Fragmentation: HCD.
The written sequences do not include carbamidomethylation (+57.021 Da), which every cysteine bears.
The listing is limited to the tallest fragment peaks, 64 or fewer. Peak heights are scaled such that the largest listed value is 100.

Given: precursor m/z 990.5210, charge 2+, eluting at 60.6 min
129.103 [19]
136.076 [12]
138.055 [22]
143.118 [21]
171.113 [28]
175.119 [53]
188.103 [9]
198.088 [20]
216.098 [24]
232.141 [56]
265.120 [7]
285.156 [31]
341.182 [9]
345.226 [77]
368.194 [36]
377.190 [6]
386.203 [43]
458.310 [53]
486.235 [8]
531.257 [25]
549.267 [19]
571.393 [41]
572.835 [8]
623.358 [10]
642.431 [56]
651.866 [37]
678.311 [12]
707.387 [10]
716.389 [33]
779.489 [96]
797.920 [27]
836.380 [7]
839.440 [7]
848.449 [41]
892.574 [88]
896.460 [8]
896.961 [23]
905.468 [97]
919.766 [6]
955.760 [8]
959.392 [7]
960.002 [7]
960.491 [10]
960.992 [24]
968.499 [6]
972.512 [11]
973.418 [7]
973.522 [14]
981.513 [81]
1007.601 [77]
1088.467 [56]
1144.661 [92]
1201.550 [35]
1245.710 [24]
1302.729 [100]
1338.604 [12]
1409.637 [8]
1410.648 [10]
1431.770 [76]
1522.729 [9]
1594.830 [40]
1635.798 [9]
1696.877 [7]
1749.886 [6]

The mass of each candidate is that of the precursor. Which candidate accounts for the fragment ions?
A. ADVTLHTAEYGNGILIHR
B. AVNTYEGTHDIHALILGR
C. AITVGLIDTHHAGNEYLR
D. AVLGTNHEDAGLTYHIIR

B fits best.

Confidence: 99%
Ion assignments: 136.08 is immonium Y | 143.12 is a2 | 171.11 is b2 | 175.12 is y1 | 188.10 is NT-CO internal | 198.09 is NT-H2O internal | 216.10 is NT internal | 232.14 is y2 | 265.12 is TY internal | 285.16 is b3 | 345.23 is y3 | 368.19 is b4-H2O | 386.20 is b4 | 458.31 is y4 | 531.26 is b5-H2O | 549.27 is b5 | 571.39 is y5 | 572.84 is y10^2 | 623.36 is y11^2 | 642.43 is y6 | 651.87 is y12^2 | 678.31 is b6 | 707.39 is y13-H2O^2 | 716.39 is y13^2 | 779.49 is y7 | 797.92 is y14^2 | 836.38 is b8 | 839.44 is y15-H2O^2 | 848.45 is y15^2 | 892.57 is y8 | 896.46 is y16-H2O^2 | 896.96 is y16-NH3^2 | 905.47 is y16^2 | 981.51 is prec-H2O^2 | 1007.60 is y9 | 1088.47 is b10 | 1144.66 is y10 | 1201.55 is b11 | 1245.71 is y11 | 1302.73 is y12 | 1338.60 is b12 | 1409.64 is b13 | 1410.65 is b13+i | 1431.77 is y13 | 1522.73 is b14 | 1594.83 is y14